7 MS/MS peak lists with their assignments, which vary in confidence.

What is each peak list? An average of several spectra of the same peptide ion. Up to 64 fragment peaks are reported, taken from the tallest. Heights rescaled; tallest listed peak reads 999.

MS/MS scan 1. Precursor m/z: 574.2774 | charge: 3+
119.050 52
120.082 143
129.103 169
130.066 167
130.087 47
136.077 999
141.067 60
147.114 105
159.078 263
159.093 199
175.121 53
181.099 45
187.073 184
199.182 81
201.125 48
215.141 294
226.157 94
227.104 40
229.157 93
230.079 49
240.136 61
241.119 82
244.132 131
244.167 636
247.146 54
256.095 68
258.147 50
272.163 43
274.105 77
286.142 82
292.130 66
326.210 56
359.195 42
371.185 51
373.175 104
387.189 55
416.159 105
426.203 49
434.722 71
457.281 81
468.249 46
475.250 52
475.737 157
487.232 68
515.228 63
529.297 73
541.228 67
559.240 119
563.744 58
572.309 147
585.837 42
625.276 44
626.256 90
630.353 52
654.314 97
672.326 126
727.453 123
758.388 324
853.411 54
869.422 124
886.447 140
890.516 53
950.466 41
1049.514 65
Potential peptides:
  N(+0.98)AVGTDLYQWDNVPK, 99%
Peak labels: 136.077 imm. Y, 244.167 y2, 758.388 y6, 159.078 a2, 159.093 imm. W, 187.073 b2, 129.103 y1-18, 572.309 y5, 886.447 y7, 672.326 b7, 869.422 y7-17, 559.240 b6, 416.159 int. WDN, 147.114 y1, 373.175 int. VGTD, 654.314 b7-18, 226.157 y2-18, 286.142 b3, 457.281 y4, 274.105 int. GTD, 434.722 y7-18^2+, 256.095 int. GTD-18, 541.228 b6-18, 292.130 int. YQ, 1049.514 y8, 515.228 int. WDNV, 326.210 y3-17, 387.189 int. GTDL, 371.185 y6-17^2+, 258.147 a3, 230.079 int. DN, 426.203 b5-18, 130.087 y1-17

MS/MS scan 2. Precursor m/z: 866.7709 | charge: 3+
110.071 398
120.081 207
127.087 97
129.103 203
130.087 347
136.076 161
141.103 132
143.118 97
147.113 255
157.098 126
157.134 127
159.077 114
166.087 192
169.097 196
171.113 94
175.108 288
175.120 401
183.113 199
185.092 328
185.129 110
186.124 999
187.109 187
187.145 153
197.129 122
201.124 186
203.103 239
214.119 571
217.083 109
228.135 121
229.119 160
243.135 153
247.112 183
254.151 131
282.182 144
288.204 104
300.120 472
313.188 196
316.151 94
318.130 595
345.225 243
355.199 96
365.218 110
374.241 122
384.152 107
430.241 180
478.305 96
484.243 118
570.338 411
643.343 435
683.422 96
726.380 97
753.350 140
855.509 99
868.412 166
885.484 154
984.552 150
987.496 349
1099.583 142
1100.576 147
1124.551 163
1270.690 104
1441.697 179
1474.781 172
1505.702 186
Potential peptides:
  NVVM(+15.99)ITAQNHGF(+0.98)AVDEATLPANLR, 90%
Peak labels: 186.124 a2, 214.119 b2, 570.338 y5, 175.120 y1, 110.071 imm. H, 987.496 b9, 120.081 imm. F, 313.188 b3, 1124.551 b10, 984.552 y9, 1100.576 y10 isotope, 282.182 int. LPA, 1099.583 y10, 288.204 y2, 855.509 y8, 683.422 y6

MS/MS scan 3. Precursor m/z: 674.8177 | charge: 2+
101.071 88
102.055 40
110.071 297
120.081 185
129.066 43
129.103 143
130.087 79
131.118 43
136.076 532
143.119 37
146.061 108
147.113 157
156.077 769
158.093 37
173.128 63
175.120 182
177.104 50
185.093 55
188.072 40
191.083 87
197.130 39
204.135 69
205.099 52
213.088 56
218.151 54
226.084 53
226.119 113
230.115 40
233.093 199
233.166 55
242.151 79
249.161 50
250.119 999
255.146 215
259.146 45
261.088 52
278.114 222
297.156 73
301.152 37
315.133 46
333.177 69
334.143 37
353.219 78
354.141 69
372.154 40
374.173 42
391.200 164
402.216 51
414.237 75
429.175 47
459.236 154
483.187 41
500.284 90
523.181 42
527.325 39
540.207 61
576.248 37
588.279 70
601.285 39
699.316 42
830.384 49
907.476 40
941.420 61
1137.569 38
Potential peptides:
  NYLQNQEGFVH, 99%
Peak labels: 250.119 a2, 156.077 y1, 136.076 imm. Y, 110.071 imm. H, 278.114 b2, 255.146 y2, 120.081 imm. F, 391.200 b3, 459.236 y4, 101.071 imm. Q, 242.151 int. LQ, 588.279 y5, 354.141 int. NQE-18, 941.420 y8-17, 261.088 b2-17, 205.099 int. GF, 402.216 y3, 177.104 int. GF-28, 830.384 y7, 429.175 int. NQEG, 315.133 int. QEG, 374.173 b3-17, 699.316 y6-17, 372.154 int. NQE, 102.055 imm. E, 334.143 int. EGF

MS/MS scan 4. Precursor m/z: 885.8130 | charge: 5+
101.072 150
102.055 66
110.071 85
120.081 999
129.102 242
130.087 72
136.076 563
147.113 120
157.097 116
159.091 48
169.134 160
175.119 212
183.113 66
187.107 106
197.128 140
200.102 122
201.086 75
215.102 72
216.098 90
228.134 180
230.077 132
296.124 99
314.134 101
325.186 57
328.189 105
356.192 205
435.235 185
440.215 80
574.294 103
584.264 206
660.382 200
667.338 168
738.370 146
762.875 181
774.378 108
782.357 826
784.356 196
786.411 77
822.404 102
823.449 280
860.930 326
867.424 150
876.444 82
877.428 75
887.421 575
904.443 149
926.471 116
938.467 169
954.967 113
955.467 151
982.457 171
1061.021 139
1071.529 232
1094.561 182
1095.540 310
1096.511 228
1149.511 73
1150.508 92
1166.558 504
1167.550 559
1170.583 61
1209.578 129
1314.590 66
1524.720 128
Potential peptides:
  NPQVDIAEDN(+0.98)AFFPSEYSLSQYTSPVSDLDGVDYPKPYR, 70%
  NPQVDIAEDNAFFPSEYSLSQ(+0.98)YTSPVSDLDGVDYPKPYR, 20%
  something unlisted, 10%
Localization is not certain.
Peak labels, taking the likeliest candidate: 120.081 imm. F, 136.076 imm. Y, 860.930 y15^2+, 823.449 y6, 175.119 y1, 660.382 y5, 435.235 y3, 1094.561 y9, 762.875 y13^2+, 982.457 b9, 938.467 y7, 667.338 b6, 955.467 y17^2+ isotope, 101.072 imm. Q, 867.424 b8, 904.443 y16^2+, 738.370 b7, 1209.578 y10, 1524.720 y13, 954.967 y17^2+, 328.189 int. VDI, 574.294 y15^3+, 314.134 int. PSE, 296.124 int. PSE-18, 1150.508 b11-18, 440.215 int. PQVD, 102.055 imm. E, 325.186 int. PQV

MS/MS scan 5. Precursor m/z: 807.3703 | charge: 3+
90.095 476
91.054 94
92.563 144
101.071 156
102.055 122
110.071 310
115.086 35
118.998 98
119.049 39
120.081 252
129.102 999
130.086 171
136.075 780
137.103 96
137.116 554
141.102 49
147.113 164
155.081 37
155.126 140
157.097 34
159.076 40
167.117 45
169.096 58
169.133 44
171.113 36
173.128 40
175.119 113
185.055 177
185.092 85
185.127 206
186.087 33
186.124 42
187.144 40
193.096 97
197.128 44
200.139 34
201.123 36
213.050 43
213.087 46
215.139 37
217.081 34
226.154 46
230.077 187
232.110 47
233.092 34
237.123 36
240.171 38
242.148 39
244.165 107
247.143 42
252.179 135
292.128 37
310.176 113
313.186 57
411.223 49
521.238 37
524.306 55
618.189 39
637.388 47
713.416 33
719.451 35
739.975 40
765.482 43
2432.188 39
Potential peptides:
  NN(+0.98)ETTSCKYDYDGYKILTYK, 45%
  N(+0.98)NETTSCKYDYDGYKILTYK, 40%
Localization is not certain.
Peak labels, taking the likeliest candidate: 129.102 y1-18, 136.075 imm. Y, 230.077 b2, 130.086 y1-17, 147.113 y1, 102.055 imm. E, 310.176 y2, 524.306 y4, 411.223 y3, 637.388 y5, 213.050 b2-17, 765.482 y6

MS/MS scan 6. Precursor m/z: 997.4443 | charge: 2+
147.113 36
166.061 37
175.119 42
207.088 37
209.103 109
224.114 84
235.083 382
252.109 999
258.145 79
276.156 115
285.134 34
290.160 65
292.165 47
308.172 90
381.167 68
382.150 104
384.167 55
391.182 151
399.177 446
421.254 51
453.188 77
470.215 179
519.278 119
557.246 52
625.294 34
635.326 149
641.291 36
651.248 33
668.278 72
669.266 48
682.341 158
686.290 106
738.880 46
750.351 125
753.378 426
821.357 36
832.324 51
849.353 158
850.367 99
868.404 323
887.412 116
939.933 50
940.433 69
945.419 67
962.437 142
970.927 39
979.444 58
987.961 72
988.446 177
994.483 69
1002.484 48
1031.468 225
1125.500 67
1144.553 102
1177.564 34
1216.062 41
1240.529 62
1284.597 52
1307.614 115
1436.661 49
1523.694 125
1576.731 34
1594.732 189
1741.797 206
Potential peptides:
  N(+0.98)HFASEYIYN(+0.98)AYKDEK, 99%
Peak labels: 753.378 y6, 235.083 b2-18, 868.404 y7, 1031.468 y8, 1741.797 y14, 1594.732 y13, 988.446 parent-18^2+, 682.341 y5, 391.182 y3, 1523.694 y12, 519.278 y4, 276.156 y2, 1307.614 y10, 382.150 b3-18, 1144.553 y9, 258.145 y2-18, 453.188 b4-18, 940.433 y15^2+ isotope, 945.419 b8-18, 832.324 b7-18, 939.933 y15^2+, 1436.661 y11, 669.266 b6-18, 292.165 int. YK, 147.113 y1, 1576.731 y13-18, 285.134 int. HF

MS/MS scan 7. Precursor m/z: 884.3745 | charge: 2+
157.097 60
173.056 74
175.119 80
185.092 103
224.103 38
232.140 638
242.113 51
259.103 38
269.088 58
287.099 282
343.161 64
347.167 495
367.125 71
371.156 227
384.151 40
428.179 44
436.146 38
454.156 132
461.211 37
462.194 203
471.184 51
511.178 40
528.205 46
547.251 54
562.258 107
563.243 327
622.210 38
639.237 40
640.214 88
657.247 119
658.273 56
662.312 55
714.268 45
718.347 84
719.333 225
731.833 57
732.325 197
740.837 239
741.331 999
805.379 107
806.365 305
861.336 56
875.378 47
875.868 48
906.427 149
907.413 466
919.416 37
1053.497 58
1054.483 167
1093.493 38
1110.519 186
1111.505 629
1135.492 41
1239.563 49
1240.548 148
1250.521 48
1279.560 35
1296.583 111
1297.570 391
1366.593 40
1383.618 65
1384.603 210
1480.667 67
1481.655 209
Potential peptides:
  N(+0.98)GNPSGEGFTSGVTN(+0.98)N(+0.98)GR, 90%
  NGN(+0.98)PSGEGFTSGVTN(+0.98)N(+0.98)GR, 10%
Localization is not certain.
Peak labels, taking the likeliest candidate: 741.331 y15^2+, 232.140 y2, 1111.505 y11, 347.167 y3, 907.413 y9, 1297.570 y13, 563.243 y5, 806.365 y8, 287.099 b3, 371.156 int. PSGE, 719.333 y7, 1384.603 y14, 1481.655 y15, 462.194 y4, 732.325 y15-18^2+, 1054.483 y10, 1240.548 y12, 454.156 b5-17, 657.247 b7, 185.092 int. PS, 640.214 b7-17, 175.119 y1, 173.056 b2, 367.125 b4-17, 157.097 int. GV, 269.088 b3-18, 861.336 b9, 662.312 y6, 547.251 y11-18^2+, 242.113 int. PSG, 471.184 b5, 875.868 parent-17^2+, 875.378 parent-18^2+, 528.205 b6, 714.268 b8, 428.179 int. PSGEG, 384.151 b4, 511.178 b6-17, 639.237 b7-18, 1366.593 y14-18, 224.103 int. PSG-18, 1093.493 y11-18, 259.103 a3, 1279.560 y13-18

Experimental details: Species sampled: Escherichia coli. Spectra were acquired by HCD fragmentation.